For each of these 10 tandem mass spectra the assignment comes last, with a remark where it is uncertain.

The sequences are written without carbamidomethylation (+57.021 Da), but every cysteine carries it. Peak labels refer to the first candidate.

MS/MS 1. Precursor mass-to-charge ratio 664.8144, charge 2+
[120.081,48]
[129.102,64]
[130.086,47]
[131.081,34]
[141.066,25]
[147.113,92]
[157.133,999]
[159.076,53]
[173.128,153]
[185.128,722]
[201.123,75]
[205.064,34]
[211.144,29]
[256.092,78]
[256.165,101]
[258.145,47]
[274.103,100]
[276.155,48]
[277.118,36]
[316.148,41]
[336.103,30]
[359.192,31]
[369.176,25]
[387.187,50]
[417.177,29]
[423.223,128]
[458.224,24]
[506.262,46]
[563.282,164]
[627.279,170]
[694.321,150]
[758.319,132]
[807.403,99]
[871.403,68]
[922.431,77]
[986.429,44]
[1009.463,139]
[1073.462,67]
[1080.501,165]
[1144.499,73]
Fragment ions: y1 +K (147.113); y2 +E (276.155); y3 +F (423.223); y5 +GM[+15.9949] (627.279); y6 +M (758.319); y7 +L (871.403); y8 +D (986.429); y9 +S (1073.462); y10 +A (1144.499); b2 +AL (185.128); b3 +A (256.165); b5 +SD (458.224); y1-H2O (129.102); y1-NH3 (130.086); y2-H2O (258.145); y4-CH4SO (506.262); y5-CH4SO (563.282); y6-CH4SO (694.321); y7-CH4SO (807.403); y8-CH4SO (922.431); y9-CH4SO (1009.463); y10-CH4SO (1080.501); a2 (157.133); internal AS-CO (131.081); internal AS-H2O (141.066); internal AS (159.076); internal GM[+15.9949] (205.064); internal ASD-H2O (256.092); internal ASD (274.103); internal FE (277.118); internal SDL (316.148); internal MGM[+15.9949] (336.103); internal LASD (387.187); internal DLMG (417.177); imm(F) (120.081)
Rank 1: ALASDLMGM[+15.9949]FEK 95%
Modified residues: oxidation on M9 | Theoretical neutral mass: 1327.6152 Da | Precursor error: -0.7 ppm | Intensity explained: 93% | Neutral mass: 1327.614 Da

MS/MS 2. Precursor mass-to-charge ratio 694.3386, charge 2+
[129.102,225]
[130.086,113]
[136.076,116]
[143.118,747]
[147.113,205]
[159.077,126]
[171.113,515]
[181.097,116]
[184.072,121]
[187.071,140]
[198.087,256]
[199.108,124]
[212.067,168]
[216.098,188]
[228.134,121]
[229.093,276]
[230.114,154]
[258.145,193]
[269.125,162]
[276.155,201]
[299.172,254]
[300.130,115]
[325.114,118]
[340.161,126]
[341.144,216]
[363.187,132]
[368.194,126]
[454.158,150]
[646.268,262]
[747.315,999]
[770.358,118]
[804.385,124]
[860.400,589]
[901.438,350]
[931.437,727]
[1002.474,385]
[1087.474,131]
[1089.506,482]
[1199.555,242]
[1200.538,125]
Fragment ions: y1 +K (147.113); y2 +E (276.155); y6 (646.268); y7 +T (747.315); y8 +I (860.400); y9 +A (931.437); y10 +A (1002.474); y11 +S (1089.506); b2 +AV (171.113); b3 +Q (299.172); y1-H2O (129.102); y1-NH3 (130.086); y2-H2O (258.145); y12-H2O (1199.555); y12-NH3 (1200.538); b4-H2O (368.194); a2 (143.118); internal SA (159.077); internal QS-H2O (198.087); internal QS (216.098); internal VQ (228.134); internal SAA (230.114)
Rank 1: AVQSAAITD[-18.0106]GSEEK 60% or AVQSAAITDGSE[-18.0106]EK 20%
Too few site-determining ions to place the modification firmly.
Neutral mass: 1386.663 Da

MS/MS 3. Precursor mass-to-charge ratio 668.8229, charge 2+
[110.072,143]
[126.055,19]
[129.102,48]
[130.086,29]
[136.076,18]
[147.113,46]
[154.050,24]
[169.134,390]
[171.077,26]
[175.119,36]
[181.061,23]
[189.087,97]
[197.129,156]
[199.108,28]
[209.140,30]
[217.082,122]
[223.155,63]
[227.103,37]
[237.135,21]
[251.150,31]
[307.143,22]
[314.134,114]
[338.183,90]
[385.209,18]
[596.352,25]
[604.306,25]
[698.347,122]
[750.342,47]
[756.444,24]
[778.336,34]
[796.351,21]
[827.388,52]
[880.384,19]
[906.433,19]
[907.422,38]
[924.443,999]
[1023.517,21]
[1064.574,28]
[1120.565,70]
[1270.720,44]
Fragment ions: y1 +K (147.113); y7 (698.347); y8 +E (827.388); y9 +P (924.443); y10 +V (1023.517); y11 +P (1120.565); b2 +SE (217.082); b3 +P (314.134); y1-H2O (129.102); y1-NH3 (130.086); y9-H2O (906.433); y9-NH3 (907.422); a2 (189.087); internal PV-CO (169.134); internal PV (197.129); internal EP-CO (199.108); internal EP (227.103)
Rank 1: SEPVPESND[-18.0106]GPVK 80% or SEPVPES[-18.0106]NDGPVK 5%
Too few site-determining ions to place the modification firmly.
Neutral mass: 1335.631 Da

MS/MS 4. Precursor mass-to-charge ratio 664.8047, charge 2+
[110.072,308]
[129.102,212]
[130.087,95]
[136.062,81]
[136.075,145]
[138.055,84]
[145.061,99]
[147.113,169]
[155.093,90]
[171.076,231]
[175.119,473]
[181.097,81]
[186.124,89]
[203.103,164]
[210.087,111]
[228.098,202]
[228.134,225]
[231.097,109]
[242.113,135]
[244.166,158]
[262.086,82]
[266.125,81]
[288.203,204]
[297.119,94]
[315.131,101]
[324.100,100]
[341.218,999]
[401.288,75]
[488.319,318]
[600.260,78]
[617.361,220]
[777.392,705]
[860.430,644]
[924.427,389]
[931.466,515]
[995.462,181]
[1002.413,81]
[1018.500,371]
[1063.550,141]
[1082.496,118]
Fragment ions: y1 +R (175.119); y2 +L (288.203); y3 +I (401.288); y4 +S (488.319); y5 +E (617.361); y6 +C (777.392); y7 +M[+15.9949] (924.427); y8 +A (995.462); y9 +S (1082.496); b2 +GS (145.061); y7-CH4SO (860.430); y8-CH4SO (931.466); y9-CH4SO (1018.500); b3-H2O (228.098); b4-H2O (315.131)
Rank 1: GSTSAM[+15.9949]CESILR with an M+1 precursor 99%
Modified residues: oxidation on M6 | Theoretical neutral mass: 1326.5908 Da | Intensity explained: 53% | Neutral mass: 1327.595 Da (M+1 peak)

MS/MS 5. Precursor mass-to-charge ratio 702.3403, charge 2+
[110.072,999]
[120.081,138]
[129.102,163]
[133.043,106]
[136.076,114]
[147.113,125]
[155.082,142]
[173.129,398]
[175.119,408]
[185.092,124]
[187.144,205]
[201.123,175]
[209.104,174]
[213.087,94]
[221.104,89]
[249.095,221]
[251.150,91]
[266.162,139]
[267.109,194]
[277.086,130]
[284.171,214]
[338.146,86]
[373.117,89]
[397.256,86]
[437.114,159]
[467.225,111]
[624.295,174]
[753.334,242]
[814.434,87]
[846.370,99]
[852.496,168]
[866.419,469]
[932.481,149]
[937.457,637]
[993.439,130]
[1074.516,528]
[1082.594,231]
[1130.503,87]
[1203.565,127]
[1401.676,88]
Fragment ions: y1 +R (175.119); y4 +W[+3.9949]CV (624.295); y5 +E (753.334); y6 +I (866.419); y7 +A (937.457); y8 +H (1074.516); y9 +E (1203.565); b2 +SI (201.123); b4 +EH (467.225); b9 (1130.503); a2 (173.129); internal HA (209.104); internal EH (267.109); internal EHA (338.146); imm(H) (110.072); imm(C(cam)) (133.043)
Rank 1: SIEHAIEW[+3.9949]CVR 90%
Modified residues: oxidation to kynurenine on W8 | Theoretical neutral mass: 1402.6663 Da | Precursor error: -0.2 ppm | Intensity explained: 60% | Neutral mass: 1402.666 Da

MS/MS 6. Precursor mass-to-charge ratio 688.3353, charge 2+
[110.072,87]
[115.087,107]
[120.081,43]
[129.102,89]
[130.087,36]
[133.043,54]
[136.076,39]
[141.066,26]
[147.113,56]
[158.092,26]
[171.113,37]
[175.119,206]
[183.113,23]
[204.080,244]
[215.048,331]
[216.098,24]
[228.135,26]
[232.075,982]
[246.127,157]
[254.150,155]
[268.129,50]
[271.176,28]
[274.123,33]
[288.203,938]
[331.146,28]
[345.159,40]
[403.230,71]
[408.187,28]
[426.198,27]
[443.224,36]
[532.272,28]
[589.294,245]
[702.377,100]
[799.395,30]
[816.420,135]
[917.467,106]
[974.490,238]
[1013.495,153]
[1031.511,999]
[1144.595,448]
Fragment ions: y1 +R (175.119); y2 +I (288.203); y3 +D (403.230); y4 +E (532.272); y5 +G (589.294); y6 +L (702.377); y7 +N (816.420); y8 +T (917.467); y9 +G (974.490); y10 +G (1031.511); y11 +I (1144.595); b2 +AC (232.075); b3 +I (345.159); y1-NH3 (158.092); y2-NH3 (271.176); y7-NH3 (799.395); y10-H2O (1013.495); a2 (204.080); internal IG (171.113); internal TN (216.098); internal NL (228.135); internal CI-CO (246.127); internal CI (274.123); internal CIG (331.146); imm(C(cam)) (133.043)
Rank 1: ACIGGTNLGEDIR 99%
Modified residues: only the fixed ones | Theoretical neutral mass: 1374.6562 Da | Precursor error: -0.1 ppm | Intensity explained: 83% | Neutral mass: 1374.656 Da

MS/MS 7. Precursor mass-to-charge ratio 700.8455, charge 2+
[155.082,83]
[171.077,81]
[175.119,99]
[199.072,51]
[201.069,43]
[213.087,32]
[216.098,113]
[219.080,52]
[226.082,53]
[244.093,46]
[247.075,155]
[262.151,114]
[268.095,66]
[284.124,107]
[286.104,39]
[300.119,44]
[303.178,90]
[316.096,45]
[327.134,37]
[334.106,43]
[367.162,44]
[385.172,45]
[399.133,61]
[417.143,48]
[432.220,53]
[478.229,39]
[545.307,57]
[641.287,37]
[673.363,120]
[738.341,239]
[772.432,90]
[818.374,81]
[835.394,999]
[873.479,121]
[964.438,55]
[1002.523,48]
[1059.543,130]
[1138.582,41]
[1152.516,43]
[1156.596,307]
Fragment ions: y1 +R (175.119); y2 +Q (303.178); y3 +E (432.220); y4 +I (545.307); y5 +Q (673.363); y6 +V (772.432); y7 +T (873.479); y8 +E (1002.523); y9 +G (1059.543); y10 +P (1156.596); b2 +NE (244.093); y10-H2O (1138.582); b2-H2O (226.082); a2 (216.098); internal EPG (284.124); internal PGET (385.172)
Rank 1: NEPGETVQIEQR with an M+1 precursor 99%
Modified residues: none | Theoretical neutral mass: 1398.6739 Da | Intensity explained: 38% | Neutral mass: 1399.676 Da (M+1 peak)

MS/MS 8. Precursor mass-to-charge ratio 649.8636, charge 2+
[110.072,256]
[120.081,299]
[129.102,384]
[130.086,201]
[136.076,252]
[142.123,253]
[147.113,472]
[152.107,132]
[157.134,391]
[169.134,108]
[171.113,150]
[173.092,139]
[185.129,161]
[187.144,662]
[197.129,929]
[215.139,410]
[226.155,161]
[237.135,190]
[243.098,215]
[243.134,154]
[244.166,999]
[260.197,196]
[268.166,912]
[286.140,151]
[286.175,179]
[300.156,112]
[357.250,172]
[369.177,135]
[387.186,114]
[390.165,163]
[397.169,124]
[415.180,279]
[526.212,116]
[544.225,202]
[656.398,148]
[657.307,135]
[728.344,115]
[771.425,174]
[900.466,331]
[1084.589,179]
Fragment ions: y1 +K (147.113); y2 +P (244.166); y3 +I (357.250); y6 +GIE (656.398); y7 +N[+0.9840] (771.425); y8 +E (900.466); y10 +AI (1084.589); b2 +LT (215.139); b3 +A (286.175); y1-H2O (129.102); y1-NH3 (130.086); y2-H2O (226.155); b2-H2O (197.129); b3-H2O (268.166); a2 (187.144); internal AI-CO (157.134); internal GI (171.113); internal TA (173.092); internal AI (185.129); internal IE (243.134); internal N[+0.9840]GI (286.140); internal GIE (300.156); internal IEN[+0.9840]G (415.180)
Rank 1: LTAIEN[+0.9840]GIEIPK 99%
Modified residues: deamidation on N6 | Theoretical neutral mass: 1297.7129 Da | Precursor error: -0.2 ppm | Intensity explained: 72% | Neutral mass: 1297.713 Da

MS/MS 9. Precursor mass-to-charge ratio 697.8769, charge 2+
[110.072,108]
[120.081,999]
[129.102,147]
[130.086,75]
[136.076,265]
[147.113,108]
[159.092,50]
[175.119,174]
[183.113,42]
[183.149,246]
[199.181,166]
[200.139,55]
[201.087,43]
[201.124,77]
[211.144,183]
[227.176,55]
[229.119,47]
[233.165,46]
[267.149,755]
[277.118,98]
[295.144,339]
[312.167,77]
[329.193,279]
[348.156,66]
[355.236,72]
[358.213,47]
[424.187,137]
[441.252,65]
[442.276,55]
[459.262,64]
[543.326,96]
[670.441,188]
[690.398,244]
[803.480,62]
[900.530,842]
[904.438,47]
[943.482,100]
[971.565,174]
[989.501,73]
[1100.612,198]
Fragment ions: y1 +R (175.119); y3 +PG (329.193); y4 +I (442.276); y5 +T (543.326); y6 +F (690.398); y7 +I (803.480); y8 +P (900.530); y9 +A (971.565); y10 +E (1100.612); b2 +FF (295.144); b3 +E (424.187); y3-NH3 (312.167); a2 (267.149); internal PI-CO (183.149); internal EA (201.087); internal PI (211.144); internal FE (277.118); internal FEA (348.156); internal PIF (358.213); internal PIFT (459.262); imm(F) (120.081)
Rank 1: FFEAPIFTIPGR 99%
Modified residues: none | Theoretical neutral mass: 1393.7394 Da | Precursor error: -0.1 ppm | Intensity explained: 74% | Neutral mass: 1393.739 Da

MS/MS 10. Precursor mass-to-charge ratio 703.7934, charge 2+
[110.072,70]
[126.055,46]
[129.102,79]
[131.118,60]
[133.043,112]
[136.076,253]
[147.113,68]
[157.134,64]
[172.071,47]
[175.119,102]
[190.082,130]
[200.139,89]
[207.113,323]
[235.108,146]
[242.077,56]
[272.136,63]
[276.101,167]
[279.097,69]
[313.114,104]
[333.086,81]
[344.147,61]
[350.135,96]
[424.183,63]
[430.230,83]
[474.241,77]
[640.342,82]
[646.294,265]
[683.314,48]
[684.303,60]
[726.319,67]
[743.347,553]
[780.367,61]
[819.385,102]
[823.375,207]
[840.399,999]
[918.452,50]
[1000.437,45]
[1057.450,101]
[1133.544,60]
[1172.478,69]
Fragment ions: y1 +R (175.119); y5 (646.294); y6 +P (743.347); y7 +P (840.399); y8 +C (1000.437); y9 +G (1057.450); y10 +D (1172.478); b2 +AY (235.108); b3 +D (350.135); y2-NH3 (272.136); y6-NH3 (726.319); y7-NH3 (823.375); a2 (207.113); internal YD (279.097); internal DGC (333.086); imm(C(cam)) (133.043); imm(Y) (136.076)
Rank 1: AYDGCPPPYD[-18.0106]NR 85%
Modified residues: dehydration on D10 | Theoretical neutral mass: 1405.5721 Da | Precursor error: +0.1 ppm | Intensity explained: 67% | Neutral mass: 1405.572 Da

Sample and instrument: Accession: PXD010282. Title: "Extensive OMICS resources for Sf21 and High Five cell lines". The study's record names Spodoptera frugiperda and Trichoplusia ni. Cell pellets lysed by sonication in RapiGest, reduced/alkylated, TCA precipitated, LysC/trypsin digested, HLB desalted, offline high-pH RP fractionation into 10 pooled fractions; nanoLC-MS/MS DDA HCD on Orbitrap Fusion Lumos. The proteins underwent trypsin digestion. Peaks come from MaxQuant's processed lists, in which most multiply charged fragments are given as 1+.